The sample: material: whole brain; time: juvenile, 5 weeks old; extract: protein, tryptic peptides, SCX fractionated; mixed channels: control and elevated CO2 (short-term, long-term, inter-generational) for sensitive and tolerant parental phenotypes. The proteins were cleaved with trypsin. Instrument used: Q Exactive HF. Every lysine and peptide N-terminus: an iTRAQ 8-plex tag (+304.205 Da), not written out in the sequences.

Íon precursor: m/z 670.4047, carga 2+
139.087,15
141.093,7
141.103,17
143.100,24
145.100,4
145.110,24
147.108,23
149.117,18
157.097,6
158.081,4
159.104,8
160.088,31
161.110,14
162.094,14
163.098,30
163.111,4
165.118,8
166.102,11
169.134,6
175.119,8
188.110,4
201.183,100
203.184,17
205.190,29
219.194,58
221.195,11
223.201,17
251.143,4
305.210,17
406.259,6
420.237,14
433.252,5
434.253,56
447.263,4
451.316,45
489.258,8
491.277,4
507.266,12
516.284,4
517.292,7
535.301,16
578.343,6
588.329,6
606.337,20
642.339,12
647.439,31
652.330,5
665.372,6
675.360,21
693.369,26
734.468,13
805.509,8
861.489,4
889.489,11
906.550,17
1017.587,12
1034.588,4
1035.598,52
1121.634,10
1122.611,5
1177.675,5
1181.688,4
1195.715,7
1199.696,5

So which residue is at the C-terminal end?
K (lysine).

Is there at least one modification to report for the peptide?
Modifications to report: none.

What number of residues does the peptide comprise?
The peptide is 7 residues long.

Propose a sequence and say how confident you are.
ETASPVK
Estimated confidence: very strong

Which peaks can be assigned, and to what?
451.316: y(1), 647.439: y(3), 734.468: y(4), 805.509: y(5), 906.550: y(6), 434.253: b(1), 535.301: b(2), 606.337: b(3), 693.369: b(4), 889.489: b(6), 517.292: b(2)-H2O, 588.329: b(3)-H2O, 675.360: b(4)-H2O, 406.259: a(1), 578.343: a(3), 665.372: a(4), 861.489: a(6), 305.210: tag ion

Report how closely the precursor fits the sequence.
Error -1.5 ppm vs. calculated m/z 670.4057.